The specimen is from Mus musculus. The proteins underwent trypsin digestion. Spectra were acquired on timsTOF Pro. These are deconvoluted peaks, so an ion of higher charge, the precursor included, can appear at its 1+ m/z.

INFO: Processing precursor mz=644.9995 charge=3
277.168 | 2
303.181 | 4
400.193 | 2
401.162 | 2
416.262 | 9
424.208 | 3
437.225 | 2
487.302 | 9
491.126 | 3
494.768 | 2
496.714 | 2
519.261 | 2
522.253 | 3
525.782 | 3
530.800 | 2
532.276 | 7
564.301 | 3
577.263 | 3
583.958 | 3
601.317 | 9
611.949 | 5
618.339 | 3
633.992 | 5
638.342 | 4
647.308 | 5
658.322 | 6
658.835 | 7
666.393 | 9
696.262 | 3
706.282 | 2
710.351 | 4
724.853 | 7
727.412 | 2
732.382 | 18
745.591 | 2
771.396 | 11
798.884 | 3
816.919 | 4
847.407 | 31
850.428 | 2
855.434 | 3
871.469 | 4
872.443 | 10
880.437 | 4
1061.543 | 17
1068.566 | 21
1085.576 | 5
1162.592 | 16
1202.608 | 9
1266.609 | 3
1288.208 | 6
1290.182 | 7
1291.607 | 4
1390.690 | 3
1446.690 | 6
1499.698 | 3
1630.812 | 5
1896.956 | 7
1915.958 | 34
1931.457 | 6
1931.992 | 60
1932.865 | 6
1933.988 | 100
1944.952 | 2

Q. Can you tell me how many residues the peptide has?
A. Number of residues: 16.

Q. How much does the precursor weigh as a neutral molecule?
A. A neutral mass of 1931.977 Da follows from (m/z − 1.00728) × 3.

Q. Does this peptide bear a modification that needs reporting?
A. Yes, it carries hydroxyisobutyrylation on K9.

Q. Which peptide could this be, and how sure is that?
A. RETGVDLTK[hydroxyisobutyryl]DNMALQR (confidence 90%)

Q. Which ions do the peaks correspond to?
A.
  303.181 y2
  416.262 y3
  487.302 y4
  618.339 y5
  732.382 y6
  847.407 y7
  424.208 y7 2+
  1061.543 y8
  1162.592 y9
  638.342 y10 2+
  1390.690 y11
  658.322 b6
  771.396 b7
  872.443 b8
  601.317 b10 2+
  1446.690 b12
  1630.812 b14
  880.437 y15-NH3 2+
  855.434 b8-NH3
  1068.566 b9-H2O
  1499.698 b13-H2O

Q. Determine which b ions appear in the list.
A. b6, b7, b8, b10, b12 and b14.

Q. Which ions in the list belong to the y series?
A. y2, y3, y4, y5, y6, y7, y8, y9, y10 and y11.